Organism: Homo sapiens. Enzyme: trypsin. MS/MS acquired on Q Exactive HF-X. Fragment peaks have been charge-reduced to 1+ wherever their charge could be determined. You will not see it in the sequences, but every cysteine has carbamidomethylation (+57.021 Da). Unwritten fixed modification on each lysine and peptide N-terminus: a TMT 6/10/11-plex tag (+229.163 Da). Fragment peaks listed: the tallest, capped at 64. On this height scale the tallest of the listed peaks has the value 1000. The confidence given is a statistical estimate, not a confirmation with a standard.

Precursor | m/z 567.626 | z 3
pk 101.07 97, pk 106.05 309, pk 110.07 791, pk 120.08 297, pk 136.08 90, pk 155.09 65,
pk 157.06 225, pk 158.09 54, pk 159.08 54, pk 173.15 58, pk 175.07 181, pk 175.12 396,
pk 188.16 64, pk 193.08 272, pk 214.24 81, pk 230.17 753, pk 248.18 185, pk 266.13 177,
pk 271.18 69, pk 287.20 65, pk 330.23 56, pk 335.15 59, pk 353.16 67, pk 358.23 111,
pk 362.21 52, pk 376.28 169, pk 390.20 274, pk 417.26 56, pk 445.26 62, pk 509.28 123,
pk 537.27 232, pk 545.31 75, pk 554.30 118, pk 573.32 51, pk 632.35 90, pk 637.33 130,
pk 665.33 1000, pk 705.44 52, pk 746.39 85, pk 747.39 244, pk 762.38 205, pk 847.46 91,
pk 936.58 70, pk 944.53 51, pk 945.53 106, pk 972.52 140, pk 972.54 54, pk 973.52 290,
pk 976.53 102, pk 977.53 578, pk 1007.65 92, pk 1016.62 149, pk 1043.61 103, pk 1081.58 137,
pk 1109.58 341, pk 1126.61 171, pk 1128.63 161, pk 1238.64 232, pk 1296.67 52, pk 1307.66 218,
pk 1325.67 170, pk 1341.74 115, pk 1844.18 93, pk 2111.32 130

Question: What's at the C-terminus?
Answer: S, serine.

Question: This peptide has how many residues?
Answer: Its length is 13 residues.

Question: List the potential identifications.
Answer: CFQPPIHQSLASS [99%]

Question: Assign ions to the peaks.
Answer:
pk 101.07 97 immonium Q, pk 106.05 309 y1, pk 110.07 791 immonium H, pk 120.08 297 immonium F, pk 136.08 90 ?, pk 155.09 65 ?,
pk 157.06 225 ?, pk 158.09 54 ?, pk 159.08 54 int AS, pk 173.15 58 ?, pk 175.07 181 y2-H2O, pk 175.12 396 ?,
pk 188.16 64 ?, pk 193.08 272 y2, pk 214.24 81 ?, pk 230.17 753 cleaved tag, pk 248.18 185 ?, pk 266.13 177 int HQ,
pk 271.18 69 ?, pk 287.20 65 ?, pk 330.23 56 ?, pk 335.15 59 int HQS-H2O, pk 353.16 67 int HQS, pk 358.23 111 ?,
pk 362.21 52 a1, pk 376.28 169 ?, pk 390.20 274 b1, pk 417.26 56 ?, pk 445.26 62 int PPIH, pk 509.28 123 a2,
pk 537.27 232 b2, pk 545.31 75 ?, pk 554.30 118 ?, pk 573.32 51 int PPIHQ, pk 632.35 90 ?, pk 637.33 130 a3,
pk 665.33 1000 b3, pk 705.44 52 ?, pk 746.39 85 b11-NH3++, pk 747.39 244 ?, pk 762.38 205 b4, pk 847.46 91 ?,
pk 936.58 70 ?, pk 944.53 51 a6, pk 945.53 106 ?, pk 972.52 140 b6, pk 972.54 54 ?, pk 973.52 290 ?,
pk 976.53 102 ?, pk 977.53 578 ?, pk 1007.65 92 ?, pk 1016.62 149 ?, pk 1043.61 103 ?, pk 1081.58 137 a7,
pk 1109.58 341 b7, pk 1126.61 171 ?, pk 1128.63 161 ?, pk 1238.64 232 ?, pk 1296.67 52 ?, pk 1307.66 218 ?,
pk 1325.67 170 ?, pk 1341.74 115 ?, pk 1844.18 93 ?, pk 2111.32 130 ?

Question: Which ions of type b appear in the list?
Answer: b1, b2, b3, b4, b6 and b7.